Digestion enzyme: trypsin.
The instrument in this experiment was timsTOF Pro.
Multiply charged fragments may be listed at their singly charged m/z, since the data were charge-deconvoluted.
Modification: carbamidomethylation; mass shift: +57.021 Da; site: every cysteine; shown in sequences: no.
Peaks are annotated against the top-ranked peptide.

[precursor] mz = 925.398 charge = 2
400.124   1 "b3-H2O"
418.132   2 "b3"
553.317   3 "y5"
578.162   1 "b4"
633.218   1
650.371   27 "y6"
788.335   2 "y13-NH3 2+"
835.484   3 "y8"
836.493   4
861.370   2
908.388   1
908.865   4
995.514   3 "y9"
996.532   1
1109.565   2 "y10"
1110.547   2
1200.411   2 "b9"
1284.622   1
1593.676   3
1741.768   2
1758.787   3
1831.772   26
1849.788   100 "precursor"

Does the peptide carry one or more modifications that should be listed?
No modifications to list.

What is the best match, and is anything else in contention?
{"EQCCYNCGKPGHLAR": "99%"}

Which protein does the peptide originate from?
CCHC-type zinc finger nucleic acid binding protein (Cnbp, P53996), residues 96 to 110.

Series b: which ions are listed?
b3, b4 and b9.

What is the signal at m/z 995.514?
Peak at m/z 995.514, assigned y9: the last 9 residues (CGKPGHLAR), charge 1+.